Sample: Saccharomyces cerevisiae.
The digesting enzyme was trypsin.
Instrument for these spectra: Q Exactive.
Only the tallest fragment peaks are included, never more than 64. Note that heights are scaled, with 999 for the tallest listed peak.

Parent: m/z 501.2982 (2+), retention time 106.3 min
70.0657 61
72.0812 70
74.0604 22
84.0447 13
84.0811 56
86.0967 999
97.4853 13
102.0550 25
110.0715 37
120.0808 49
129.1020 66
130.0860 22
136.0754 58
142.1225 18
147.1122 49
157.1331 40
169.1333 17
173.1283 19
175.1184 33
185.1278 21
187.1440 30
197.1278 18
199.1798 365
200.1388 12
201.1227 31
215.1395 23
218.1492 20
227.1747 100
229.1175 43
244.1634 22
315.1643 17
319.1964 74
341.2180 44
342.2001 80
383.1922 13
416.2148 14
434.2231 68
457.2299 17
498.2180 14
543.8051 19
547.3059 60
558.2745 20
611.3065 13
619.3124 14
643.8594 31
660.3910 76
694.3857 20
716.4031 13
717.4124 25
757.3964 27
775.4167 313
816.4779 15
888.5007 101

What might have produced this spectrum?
{"ILDLIDTAK": "99%"}

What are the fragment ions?
74.06 [T immonium], 84.08 [K-NH3 immonium], 86.10 [L/I immonium], 129.10 [y1-H2O], 130.09 [y1-NH3], 147.11 [y1], 199.18 [a2], 200.14 [y2-H2O], 201.12 [y2-NH3], 218.15 [y2], 227.17 [b2], 229.12 [LD internal], 319.20 [y3], 342.20 [b3], 416.21 [y4-H2O], 434.22 [y4], 457.23 [DLID internal], 547.31 [y5], 660.39 [y6], 775.42 [y7], 888.50 [y8]

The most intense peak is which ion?
The ion observed at m/z 86.0967 is L/I immonium. It represents the immonium ion of leucine or isoleucine.

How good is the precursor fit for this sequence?
The calculated m/z comes out at 501.2975, for an error of +1.4 ppm.

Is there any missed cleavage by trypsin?
No.

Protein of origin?
6-phosphogluconolactonase-like protein 2 (SOL2, P37262), residues 142 to 150.